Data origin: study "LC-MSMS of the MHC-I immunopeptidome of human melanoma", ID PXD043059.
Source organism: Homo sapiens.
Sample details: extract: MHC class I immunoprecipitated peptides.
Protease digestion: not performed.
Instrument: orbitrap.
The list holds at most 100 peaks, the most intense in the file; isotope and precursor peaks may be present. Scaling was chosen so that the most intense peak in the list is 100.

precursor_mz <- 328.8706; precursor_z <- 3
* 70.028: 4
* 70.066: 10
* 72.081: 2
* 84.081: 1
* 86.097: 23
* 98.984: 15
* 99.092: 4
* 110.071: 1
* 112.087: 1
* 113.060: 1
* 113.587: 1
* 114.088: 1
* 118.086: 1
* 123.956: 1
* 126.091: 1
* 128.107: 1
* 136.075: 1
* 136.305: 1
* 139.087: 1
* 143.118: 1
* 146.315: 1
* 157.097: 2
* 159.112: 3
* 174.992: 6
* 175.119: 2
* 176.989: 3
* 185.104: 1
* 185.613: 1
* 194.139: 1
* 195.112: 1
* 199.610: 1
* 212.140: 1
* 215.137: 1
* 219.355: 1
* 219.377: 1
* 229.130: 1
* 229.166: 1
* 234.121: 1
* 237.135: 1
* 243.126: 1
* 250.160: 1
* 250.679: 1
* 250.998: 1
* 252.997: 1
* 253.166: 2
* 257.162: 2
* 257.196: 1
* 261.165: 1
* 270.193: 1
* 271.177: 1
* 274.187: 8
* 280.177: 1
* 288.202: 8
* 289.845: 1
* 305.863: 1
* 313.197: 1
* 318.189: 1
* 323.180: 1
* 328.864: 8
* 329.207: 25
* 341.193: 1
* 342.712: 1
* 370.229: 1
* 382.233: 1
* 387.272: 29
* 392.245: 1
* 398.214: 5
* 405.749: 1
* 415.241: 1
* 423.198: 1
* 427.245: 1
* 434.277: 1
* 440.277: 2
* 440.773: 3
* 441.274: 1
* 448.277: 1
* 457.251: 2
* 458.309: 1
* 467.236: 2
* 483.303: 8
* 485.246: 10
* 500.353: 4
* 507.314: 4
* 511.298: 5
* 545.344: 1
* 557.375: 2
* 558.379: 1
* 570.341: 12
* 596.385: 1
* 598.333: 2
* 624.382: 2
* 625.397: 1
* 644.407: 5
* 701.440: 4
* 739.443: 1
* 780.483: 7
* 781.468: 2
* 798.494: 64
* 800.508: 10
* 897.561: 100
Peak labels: 118.09 y1, 274.19 y2, 387.27 y3, 194.14 y3++, 500.35 y4, 250.68 y4++, 557.38 y5, 644.41 y6, 800.51 y7, 897.56 y8, 341.19 b3, 485.25 b5, 243.13 b5++, 598.33 b6, 257.16 y2-NH3, 392.25 y7-NH3++, 440.28 y8-H2O++, 440.77 y8-NH3++, 323.18 b3-H2O, 467.24 b5-H2O, 234.12 b5-H2O++, 157.10 a2, 313.20 a3, 457.25 a5, 270.19 int(IR), 398.21 int(PRSG), 511.30 int(PRSGL), 624.38 int(PRSGLI), 70.07 immonium P, 72.08 immonium V, 86.10 immonium L/I, 112.09 immonium R-NH3, 441.27 y8-NH3++ isotope, 558.38 y5 isotope
Candidates, best first:
1. SPRSGLIRV: 0.99
Mods: none; Formula: C42H77N15O12; Calculated mass: 983.5876 Da; Precursor mass error: +2.4 ppm; Explained intensity: 54%; Protein match: Glycine--tRNA ligase (GARS1, P41250); Residues: 335-343